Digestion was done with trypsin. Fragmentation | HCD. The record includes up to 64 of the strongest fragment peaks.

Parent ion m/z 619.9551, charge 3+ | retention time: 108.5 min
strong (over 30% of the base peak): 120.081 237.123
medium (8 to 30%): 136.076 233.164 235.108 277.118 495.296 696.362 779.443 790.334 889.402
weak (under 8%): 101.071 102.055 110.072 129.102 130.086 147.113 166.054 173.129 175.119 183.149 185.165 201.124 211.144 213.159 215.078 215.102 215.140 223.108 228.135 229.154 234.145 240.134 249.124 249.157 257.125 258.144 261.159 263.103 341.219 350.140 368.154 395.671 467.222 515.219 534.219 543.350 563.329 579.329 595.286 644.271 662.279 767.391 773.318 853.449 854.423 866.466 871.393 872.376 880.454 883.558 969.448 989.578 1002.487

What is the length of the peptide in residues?
17 residues long.

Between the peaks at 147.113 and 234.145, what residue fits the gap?
Difference 87.032, in line with serine (S) (residue mass 87.032).

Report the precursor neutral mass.
Applying (m/z − 1.00728) × 3 yields 1856.843 Da.

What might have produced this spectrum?
1. DFLNNGEVDSASDFISK [firm]

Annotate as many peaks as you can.
102.055 = Imm-E, 120.081 = Imm-F, 129.102 = y1-H2O, 130.086 = y1-NH3, 147.113 = y1, 173.129 = int IS-CO, 201.124 = int IS, 215.102 = int VD, 228.135 = int LN, 233.164 = int FL-CO, 234.145 = y2, 235.108 = a2, 261.159 = int FL, 263.103 = b2, 644.271 = b6-NH3, 767.391 = y7, 790.334 = b7, 854.423 = y8, 871.393 = b8-H2O, 872.376 = b8-NH3, 889.402 = b8, 969.448 = y9

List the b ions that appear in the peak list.
b2, b7 and b8.

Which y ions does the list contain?
y1, y2, y7, y8 and y9.

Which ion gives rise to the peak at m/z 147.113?
m/z 147.113 corresponds to y1, i.e. the last residue (K), charge 1+.